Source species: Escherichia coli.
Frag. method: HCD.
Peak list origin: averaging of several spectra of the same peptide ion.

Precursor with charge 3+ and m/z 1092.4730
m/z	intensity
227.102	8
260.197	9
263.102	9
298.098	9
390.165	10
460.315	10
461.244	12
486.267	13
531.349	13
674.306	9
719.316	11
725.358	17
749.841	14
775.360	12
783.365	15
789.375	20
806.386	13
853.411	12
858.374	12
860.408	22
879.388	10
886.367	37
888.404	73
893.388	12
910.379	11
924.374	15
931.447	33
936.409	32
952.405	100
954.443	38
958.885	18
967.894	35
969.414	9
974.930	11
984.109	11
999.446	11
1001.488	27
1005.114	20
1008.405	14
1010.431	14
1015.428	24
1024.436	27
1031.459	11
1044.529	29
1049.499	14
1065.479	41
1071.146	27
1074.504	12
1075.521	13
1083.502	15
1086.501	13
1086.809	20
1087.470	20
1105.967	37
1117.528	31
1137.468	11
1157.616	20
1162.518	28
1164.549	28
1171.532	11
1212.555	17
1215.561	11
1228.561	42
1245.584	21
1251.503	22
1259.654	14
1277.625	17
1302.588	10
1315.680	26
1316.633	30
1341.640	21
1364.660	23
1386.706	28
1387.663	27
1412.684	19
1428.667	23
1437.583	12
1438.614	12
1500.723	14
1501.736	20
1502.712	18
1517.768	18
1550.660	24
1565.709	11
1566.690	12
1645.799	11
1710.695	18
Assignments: 952.41 = y8 | 1065.48 = y9 +L | 1228.56 = y10 +Y | 1341.64 = y11 +L | 1428.67 = y12 +S | 1565.71 = y13 +H | 783.37 = y13(2+) | 1005.11 = y24(3+) | 263.10 = b2 +FD | 893.39 = b7 | 1008.41 = b8 +D | 1137.47 = b9 +E | 1251.50 = b10 +N | 1437.58 = b11 +W | 1550.66 = b12 +L | 1710.70 = b13 +C[+57.0215] | 924.37 = b14(2+) +H | 967.89 = b15(2+) +S | 1024.44 = b16(2+) +L | 1105.97 = b17(2+) +Y | 1162.52 = b18(2+) +L | 888.40 = y8-64 | 1001.49 = y9-64 | 1164.55 = y10-64 | 1277.63 = y11-64 | 1364.66 = y12-64 | 1501.74 = y13-64 | 958.89 = b15-18(2+) | 1015.43 = b16-18(2+) | 1071.15 = parent-64(3+) | 1086.50 = parent-18(3+) | 1086.81 = parent-17(3+) | 1566.69 = y13 isotope
Rank 1: FDFPDRDDENWLC[+57.0215]HSLYLPESESM[+15.9949]TR - very strong, 99%
PTMs: carbamidomethylation on C13 and oxidation on M24
Molecular formula: C142H203N37O49S2
Calculated mass: 3274.3972 Da
Protein match: Succinate dehydrogenase flavoprotein subunit (sdhA, P0AC41)
Protein positions: 543-568
Protein's organism: Escherichia coli
Order not shown by the fragments: F1-D2, F3-D7, P19-R26